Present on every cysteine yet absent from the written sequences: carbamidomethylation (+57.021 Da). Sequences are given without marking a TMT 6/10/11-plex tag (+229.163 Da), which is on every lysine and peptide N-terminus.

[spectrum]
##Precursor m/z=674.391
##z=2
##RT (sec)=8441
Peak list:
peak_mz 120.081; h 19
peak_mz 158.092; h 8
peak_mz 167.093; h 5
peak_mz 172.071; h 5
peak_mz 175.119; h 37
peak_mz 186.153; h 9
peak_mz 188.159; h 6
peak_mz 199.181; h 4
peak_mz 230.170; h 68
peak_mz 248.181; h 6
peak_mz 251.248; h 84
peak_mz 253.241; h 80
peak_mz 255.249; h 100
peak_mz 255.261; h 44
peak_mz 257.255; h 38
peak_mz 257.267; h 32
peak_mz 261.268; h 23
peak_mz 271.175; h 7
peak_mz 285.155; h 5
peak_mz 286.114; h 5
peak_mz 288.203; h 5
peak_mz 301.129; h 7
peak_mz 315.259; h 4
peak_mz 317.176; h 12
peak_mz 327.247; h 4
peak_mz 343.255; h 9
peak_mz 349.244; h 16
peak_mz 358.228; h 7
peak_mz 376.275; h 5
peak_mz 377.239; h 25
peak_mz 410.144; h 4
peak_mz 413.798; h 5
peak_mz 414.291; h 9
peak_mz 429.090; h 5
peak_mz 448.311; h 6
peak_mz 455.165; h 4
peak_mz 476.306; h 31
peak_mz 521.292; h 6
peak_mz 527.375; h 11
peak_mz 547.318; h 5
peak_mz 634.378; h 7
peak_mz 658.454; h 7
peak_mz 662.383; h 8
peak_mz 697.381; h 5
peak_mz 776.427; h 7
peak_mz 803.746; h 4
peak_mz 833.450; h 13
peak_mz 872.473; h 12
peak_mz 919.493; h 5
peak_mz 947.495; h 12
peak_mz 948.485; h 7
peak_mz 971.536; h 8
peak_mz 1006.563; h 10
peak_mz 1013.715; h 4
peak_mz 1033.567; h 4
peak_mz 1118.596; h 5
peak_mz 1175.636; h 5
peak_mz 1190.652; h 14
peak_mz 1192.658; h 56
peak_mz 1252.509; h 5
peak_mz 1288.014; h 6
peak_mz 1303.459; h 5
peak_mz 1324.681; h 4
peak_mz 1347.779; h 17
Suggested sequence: FVWNGNLLR
Conf.: secure
Mods: only the fixed ones
Formula: C61[13C]4H99N16[15N]O14
Calculated mass: 1346.7662 Da
Bonds covered: 8 of 8
From protein: SAC1 like phosphatidylinositide phosphatase a (A0A3Q2D9R6)
Organism: Cyprinodon variegatus
Measured neutral mass: 1346.767 Da
Stretches of unproven order: none
Matched peaks: tag ion 230.170, y1 175.119, b2 476.306, b1 377.239, imm(F) 120.081, p 1347.779, a1 349.244, b5 833.450, y7 872.473, b6 947.495, y1-NH3 158.092, y8 971.536, b3 662.383, b4 776.427, y2-NH3 271.175, a2 448.311, a6 919.493, int(GNL) 285.155, int(NGN) 286.114, y2 288.203

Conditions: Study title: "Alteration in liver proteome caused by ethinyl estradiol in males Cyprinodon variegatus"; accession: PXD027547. Species sampled: Cyprinodon variegatus. The sample: run type: fraction series; material: liver; sex: male; TMT mix: 5 ethinyl estradiol 100 ng/L pools and 5 solvent control (DMSO) pools; time: 7 days exposure. Digested with trypsin. Analysis was carried out on LTQ Orbitrap Elite.